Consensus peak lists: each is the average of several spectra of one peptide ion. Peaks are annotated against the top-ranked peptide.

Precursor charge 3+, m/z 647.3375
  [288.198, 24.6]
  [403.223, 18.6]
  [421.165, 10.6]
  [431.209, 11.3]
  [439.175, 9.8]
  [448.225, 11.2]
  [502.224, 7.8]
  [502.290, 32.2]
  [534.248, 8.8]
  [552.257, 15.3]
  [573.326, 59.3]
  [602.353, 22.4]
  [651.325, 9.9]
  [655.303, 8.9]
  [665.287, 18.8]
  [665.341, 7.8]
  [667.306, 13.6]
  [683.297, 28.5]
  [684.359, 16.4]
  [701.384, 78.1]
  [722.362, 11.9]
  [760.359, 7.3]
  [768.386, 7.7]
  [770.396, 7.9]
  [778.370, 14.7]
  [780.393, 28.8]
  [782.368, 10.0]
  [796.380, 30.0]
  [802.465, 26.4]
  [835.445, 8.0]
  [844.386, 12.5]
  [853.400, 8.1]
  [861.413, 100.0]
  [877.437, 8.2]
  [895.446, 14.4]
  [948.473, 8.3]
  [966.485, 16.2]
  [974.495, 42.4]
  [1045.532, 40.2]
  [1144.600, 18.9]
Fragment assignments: y7+ = 861.413, y6+ = 701.384, y5+ = 573.326, y8+ = 974.495, y9+ = 1045.532, y4+ = 502.290, b7+ = 796.380, b6+ = 683.297, y2+ = 288.198, y10+ = 1144.600, b6-H2O+ = 665.287, y3+ = 403.223, y6-NH3+ = 684.359, b9+ = 966.485, b7-H2O+ = 778.370, b8+ = 895.446, y7-NH3+ = 844.386, y7++ = 431.209, int(SSTY) = 439.175, a6+ = 655.303, b9-H2O+ = 948.473, b8-H2O+ = 877.437, b5-H2O+ = 502.224, a7+ = 768.386
Sequence: LMSSTYIVALC[Carbamidomethyl]QAVDLR
Reliability: 99%
Modified residues: carbamidomethylation on C11 | Formula: C84H142N22O26S2 | Theoretical neutral mass: 1938.9907 Da | Share of listed intensity explained: 75% | Residues the ladder does not order: L1-Y6, L16-R17

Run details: The biological material was derived from Zea mays. Fragmentation by CID.